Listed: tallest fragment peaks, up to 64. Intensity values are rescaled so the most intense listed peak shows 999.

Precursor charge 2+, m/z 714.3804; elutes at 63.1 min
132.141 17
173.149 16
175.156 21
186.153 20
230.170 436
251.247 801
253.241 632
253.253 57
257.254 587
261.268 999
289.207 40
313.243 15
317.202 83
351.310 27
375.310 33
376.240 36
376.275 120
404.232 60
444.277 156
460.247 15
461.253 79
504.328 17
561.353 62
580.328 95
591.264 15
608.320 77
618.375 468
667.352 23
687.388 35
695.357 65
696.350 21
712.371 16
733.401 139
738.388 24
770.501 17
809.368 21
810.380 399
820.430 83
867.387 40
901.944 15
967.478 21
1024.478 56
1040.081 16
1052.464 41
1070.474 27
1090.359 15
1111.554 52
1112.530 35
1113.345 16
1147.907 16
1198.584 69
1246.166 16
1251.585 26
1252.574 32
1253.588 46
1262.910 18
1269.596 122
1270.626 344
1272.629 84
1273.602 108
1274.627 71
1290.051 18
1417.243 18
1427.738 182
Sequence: (+229.16)-SSGFSN(+0.98)GGQK(+229.16)
ID confidence: confident, 99%
Mods: a TMT 6/10/11-plex tag on the N-terminus, deamidation on N6 and a TMT 6/10/11-plex tag on K10 | Intensity explained: 34% | Bonds covered: 9 of 9 | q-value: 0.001 | Stretches of unproven order: none
Identified fragments:
132.141 17 n/a
173.149 16 n/a
175.156 21 n/a
186.153 20 n/a
230.170 436 tag ion
251.247 801 n/a
253.241 632 n/a
253.253 57 n/a
257.254 587 n/a
261.268 999 n/a
289.207 40 a1
313.243 15 n/a
317.202 83 b1
351.310 27 n/a
375.310 33 n/a
376.240 36 a2
376.275 120 y1
404.232 60 b2
444.277 156 n/a
460.247 15 n/a
461.253 79 b3
504.328 17 y2
561.353 62 y3
580.328 95 a4
591.264 15 n/a
608.320 77 b4
618.375 468 y4
667.352 23 n/a
687.388 35 n/a
695.357 65 b5
696.350 21 n/a
712.371 16 n/a
733.401 139 y5
738.388 24 n/a
770.501 17 n/a
809.368 21 n/a
810.380 399 b6
820.430 83 y6
867.387 40 n/a
901.944 15 n/a
967.478 21 n/a
1024.478 56 n/a
1040.081 16 n/a
1052.464 41 n/a
1070.474 27 n/a
1090.359 15 n/a
1111.554 52 y9
1112.530 35 n/a
1113.345 16 n/a
1147.907 16 n/a
1198.584 69 n/a
1246.166 16 n/a
1251.585 26 n/a
1252.574 32 n/a
1253.588 46 n/a
1262.910 18 n/a
1269.596 122 n/a
1270.626 344 n/a
1272.629 84 n/a
1273.602 108 n/a
1274.627 71 n/a
1290.051 18 n/a
1417.243 18 n/a
1427.738 182 precursor

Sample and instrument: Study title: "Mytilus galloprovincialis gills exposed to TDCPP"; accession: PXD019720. Taxonomy: Mytilus galloprovincialis. The sample: run type: fraction series; material: gills; mixed conditions: control, solvent control (acetone) and TDCPP 10 µg/L at 7 and 28 days; extract: high pH reversed-phase peptide fraction; fraction: fraction 4. Protein digestion was performed with trypsin. Acquired on LTQ Orbitrap Elite.